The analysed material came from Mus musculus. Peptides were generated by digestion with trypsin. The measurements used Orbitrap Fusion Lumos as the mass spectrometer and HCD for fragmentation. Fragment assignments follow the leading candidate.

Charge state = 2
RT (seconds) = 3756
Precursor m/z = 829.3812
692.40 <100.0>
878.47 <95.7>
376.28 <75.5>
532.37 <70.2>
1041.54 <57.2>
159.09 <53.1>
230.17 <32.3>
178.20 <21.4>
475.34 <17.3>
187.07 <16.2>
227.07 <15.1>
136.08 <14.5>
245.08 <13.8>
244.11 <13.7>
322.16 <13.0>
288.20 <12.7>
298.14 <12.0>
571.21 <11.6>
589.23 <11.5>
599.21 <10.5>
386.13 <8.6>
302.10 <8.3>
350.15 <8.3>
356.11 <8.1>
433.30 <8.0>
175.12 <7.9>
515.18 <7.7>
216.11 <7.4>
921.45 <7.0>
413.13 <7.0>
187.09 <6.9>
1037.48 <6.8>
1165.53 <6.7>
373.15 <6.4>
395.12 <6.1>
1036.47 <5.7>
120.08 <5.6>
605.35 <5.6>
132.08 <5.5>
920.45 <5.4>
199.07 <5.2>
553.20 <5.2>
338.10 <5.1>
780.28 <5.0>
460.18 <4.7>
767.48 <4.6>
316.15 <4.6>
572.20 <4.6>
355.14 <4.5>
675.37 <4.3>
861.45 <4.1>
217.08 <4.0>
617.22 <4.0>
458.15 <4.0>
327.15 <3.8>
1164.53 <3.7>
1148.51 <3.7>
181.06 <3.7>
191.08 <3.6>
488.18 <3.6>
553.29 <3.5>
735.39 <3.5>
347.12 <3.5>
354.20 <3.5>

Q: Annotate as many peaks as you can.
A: y1 +K(+229.16) at 376.28 | y2 +V at 475.34 | y3 +G at 532.37 | y4 +C(+57.02) at 692.40 | y5 +W at 878.47 | y6 +Y at 1041.54 | b2 +ED at 245.08 | b5 +EGW at 617.22 | b6 +Y at 780.28 | y4-NH3 at 675.37 | y5-NH3 at 861.45 | b2-H2O at 227.07 | b3-H2O at 356.11 | b4-H2O at 413.13 | b5-H2O at 599.21 | a2 at 217.08 | a5 at 589.23 | internal-EG at 187.07 | internal-GW-CO at 216.11 | internal-GW at 244.11 | internal-DEG at 302.10 | internal-WY-CO at 322.16 | internal-WC(+57.02) at 347.12 | internal-WY at 350.15 | internal-EGW-H2O at 355.14 | internal-EGW at 373.15 | internal-DEGW at 488.18 | immonium Y at 136.08 | immonium W at 159.09 | cleaved tag at 230.17

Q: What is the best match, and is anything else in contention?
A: EDEGWYWC(+57.02)GVK(+229.16) (confidence 99%)

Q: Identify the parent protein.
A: Polymeric immunoglobulin receptor (Pigr, O70570), residues 539 to 549.